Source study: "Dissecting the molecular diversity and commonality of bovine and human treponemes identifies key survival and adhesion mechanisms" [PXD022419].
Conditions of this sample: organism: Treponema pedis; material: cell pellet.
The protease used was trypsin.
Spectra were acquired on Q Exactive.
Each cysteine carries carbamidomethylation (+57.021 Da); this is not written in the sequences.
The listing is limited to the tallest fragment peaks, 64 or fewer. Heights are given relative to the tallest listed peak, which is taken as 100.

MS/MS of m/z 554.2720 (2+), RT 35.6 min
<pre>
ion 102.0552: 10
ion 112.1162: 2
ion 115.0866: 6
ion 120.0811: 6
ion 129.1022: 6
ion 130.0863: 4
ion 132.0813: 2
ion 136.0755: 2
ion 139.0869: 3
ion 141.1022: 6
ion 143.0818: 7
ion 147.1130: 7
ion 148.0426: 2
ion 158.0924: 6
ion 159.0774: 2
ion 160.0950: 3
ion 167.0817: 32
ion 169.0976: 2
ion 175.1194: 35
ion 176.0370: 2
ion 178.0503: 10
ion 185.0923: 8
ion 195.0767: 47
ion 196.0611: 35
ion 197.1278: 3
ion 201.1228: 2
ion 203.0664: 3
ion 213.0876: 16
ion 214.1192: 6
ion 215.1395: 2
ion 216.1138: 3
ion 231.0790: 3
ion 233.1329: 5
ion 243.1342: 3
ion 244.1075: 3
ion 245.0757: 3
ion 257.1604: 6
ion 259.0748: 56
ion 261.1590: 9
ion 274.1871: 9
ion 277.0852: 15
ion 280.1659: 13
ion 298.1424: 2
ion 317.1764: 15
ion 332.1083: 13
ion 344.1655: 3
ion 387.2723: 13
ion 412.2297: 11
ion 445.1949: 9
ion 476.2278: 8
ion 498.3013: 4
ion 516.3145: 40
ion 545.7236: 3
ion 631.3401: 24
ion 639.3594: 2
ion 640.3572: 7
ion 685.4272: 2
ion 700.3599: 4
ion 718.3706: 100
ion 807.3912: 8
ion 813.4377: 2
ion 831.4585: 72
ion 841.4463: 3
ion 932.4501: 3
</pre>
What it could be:
1) EM[+15.9949]ISDELVR (99%)
Modified residues: oxidation on M2
Chemical formula: C45H78N12O18S
Monoisotopic mass: 1106.5278 Da
Bonds covered: 7 of 8
Source protein: Pyruvate ferredoxin/flavodoxin oxidoreductase (TPE_0803, S6A867)
Precursor neutral mass: 1106.529 Da
Assigned peaks:
175.1194	y1
274.1871	y2
387.2723	y3
516.3145	y4
631.3401	y5
718.3706	y6
831.4585	y7
277.0852	b2
158.0924	y1-NH3
257.1604	y2-NH3
498.3013	y4-H2O
700.3599	y6-H2O
813.4377	y7-H2O
213.0876	b2-CH4SO
259.0748	b2-H2O
102.0552	a1
201.1228	int IS
203.0664	int SD
215.1395	int EL-CO
243.1342	int EL
245.0757	int DE
332.1083	int SDE
445.1949	int ISDE